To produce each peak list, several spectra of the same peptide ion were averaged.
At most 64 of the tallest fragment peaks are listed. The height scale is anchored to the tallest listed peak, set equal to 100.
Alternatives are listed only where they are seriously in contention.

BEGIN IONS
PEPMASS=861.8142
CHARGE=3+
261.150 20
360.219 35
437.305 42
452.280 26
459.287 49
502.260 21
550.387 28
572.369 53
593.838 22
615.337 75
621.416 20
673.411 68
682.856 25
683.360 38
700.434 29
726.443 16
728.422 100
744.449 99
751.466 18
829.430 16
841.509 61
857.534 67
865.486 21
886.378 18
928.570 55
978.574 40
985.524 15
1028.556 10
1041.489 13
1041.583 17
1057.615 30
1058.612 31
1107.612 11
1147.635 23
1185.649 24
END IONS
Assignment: GAYPILIIAEDIEQEALATLVVNK [99%]
Theoretical neutral mass: 2582.4207 Da
Matched intensity: 76%
Bond coverage: 15 of 23
Fragment ions: 261.15 y2+ | 360.22 y3+ | 437.31 internal PILI | 459.29 y4+ | 502.26 b5+ | 550.39 internal PILII | 572.37 y5+ | 615.34 b6+ | 621.42 internal PILIIA | 673.41 y6+ | 700.43 a7+ | 726.44 y7-H2O+ | 728.42 b7+ | 744.45 y7+ | 841.51 b8+ | 857.53 y8+ | 928.57 y9+ | 1041.58 b10+ | 1057.62 y10+ | 1058.61 y10+ iso1 | 1185.65 y11+

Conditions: The sample comes from Zea mays. How were the ions fragmented? By CID.